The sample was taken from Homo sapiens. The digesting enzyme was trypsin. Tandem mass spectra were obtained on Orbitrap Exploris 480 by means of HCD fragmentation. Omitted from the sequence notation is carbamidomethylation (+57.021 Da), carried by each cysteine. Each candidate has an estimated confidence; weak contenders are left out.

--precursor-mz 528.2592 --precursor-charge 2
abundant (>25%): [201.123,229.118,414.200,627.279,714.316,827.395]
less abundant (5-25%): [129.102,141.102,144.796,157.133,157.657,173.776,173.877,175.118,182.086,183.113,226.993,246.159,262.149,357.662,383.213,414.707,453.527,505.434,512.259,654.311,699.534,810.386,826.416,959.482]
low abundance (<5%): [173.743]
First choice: EVLSDEHAR
Match probability: 0.99
Other candidates: -
Share of listed intensity explained: 70% | Cleavages seen: 7 of 8 | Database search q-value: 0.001 | Protein match: Pre-mRNA-splicing factor SYF1 (XAB2, Q9HCS7) | Protein's organism: Homo sapiens | Termini: one end was not made by the enzyme | Order not fixed by the main ion series: E1-V2
Fragment annotation:
| m/z | ion |
|---|---|
| 175.118 | y1 |
| 201.123 | a2 |
| 229.118 | b2 |
| 246.159 | y2 |
| 357.662 | y6^2 |
| 383.213 | y3 |
| 414.200 | y7^2 |
| 512.259 | y4 |
| 627.279 | y5 |
| 714.316 | y6 |
| 810.386 | y7-NH3 |
| 827.395 | y7 |